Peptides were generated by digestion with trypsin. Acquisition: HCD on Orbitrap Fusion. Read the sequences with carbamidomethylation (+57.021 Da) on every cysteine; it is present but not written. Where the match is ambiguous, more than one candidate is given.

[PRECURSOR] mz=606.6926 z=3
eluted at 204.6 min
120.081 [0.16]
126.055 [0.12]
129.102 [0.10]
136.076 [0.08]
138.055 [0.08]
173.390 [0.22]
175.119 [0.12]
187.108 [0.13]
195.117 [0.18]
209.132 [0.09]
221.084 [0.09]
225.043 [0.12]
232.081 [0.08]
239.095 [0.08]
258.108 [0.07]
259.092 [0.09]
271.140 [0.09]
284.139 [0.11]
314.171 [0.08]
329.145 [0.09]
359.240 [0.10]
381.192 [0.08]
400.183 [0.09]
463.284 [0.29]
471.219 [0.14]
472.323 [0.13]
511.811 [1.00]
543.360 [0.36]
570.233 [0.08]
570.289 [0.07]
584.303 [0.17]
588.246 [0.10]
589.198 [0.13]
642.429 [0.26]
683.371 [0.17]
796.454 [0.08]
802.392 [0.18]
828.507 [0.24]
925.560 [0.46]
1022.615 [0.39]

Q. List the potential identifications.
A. AAQEAIVLPPWVALAIR (prob. 0.90); or AAQEAIVIPPWVALAIR (prob. 0.10)

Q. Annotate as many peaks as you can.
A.
175.119 y_1+
359.240 y_3+
472.323 y_4+
543.360 y_5+
642.429 y_6+
828.507 y_7+
925.560 y_8+
463.284 y_8++
1022.615 y_9+
511.811 y_9++
271.140 b_3+
400.183 b_4+
471.219 b_5+
584.303 b_6+
683.371 b_7+
796.454 b_8+
258.108 internal QE
284.139 internal PW
314.171 internal EAI
329.145 internal AQE
381.192 internal PPW

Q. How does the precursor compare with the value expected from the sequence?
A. Compared with the calculated m/z (606.6927), the error amounts to -0.2 ppm.